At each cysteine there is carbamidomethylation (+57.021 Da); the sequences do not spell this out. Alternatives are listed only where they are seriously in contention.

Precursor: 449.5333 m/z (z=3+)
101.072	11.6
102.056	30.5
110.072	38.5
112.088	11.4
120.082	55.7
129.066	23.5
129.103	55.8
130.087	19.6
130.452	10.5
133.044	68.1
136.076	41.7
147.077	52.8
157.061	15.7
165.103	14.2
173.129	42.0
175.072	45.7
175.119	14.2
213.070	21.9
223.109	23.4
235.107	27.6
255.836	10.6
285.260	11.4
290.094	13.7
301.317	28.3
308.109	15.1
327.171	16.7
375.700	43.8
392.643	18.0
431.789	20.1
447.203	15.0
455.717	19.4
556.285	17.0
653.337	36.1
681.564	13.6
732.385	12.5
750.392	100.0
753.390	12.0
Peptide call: SSDFCPPGHNTK
Posterior probability: 99%
Modifications: only the fixed ones; Chemical formula: C56H83N17O20S; Error: +4.4 ppm; Matched intensity: 61%; Bond coverage: 5 of 11; Source protein: Decorin (DCN, P07585); Precursor neutral mass: 1345.578 Da; Residues whose order the peaks leave open: D3-F4, G8-K12
Matched peaks: immonium H (110.072), immonium F (120.082), y1-H2O (129.103), y1-NH3 (130.087), immonium C(cam) (133.044), a2 (147.077), b2-H2O (157.061), b2 (175.072), int(FC) (308.109), y6++ (327.171), y7++ (375.700), y8-NH3++ (447.203), y8++ (455.717), y5 (556.285), y6 (653.337), y7-H2O (732.385), y7 (750.392)

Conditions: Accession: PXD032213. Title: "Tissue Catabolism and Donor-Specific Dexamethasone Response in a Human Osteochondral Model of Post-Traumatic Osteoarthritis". In terms of species, the sample is from Homo sapiens. Conditions of this sample: material: articular cartilage; clinical group: normal (Collins grade 0-1); treatment: no treatment; time: 21 days culture; medium: low-glucose phenol red-free DMEM. Enzyme: trypsin. Instrument: Q Exactive HF-X, HCD.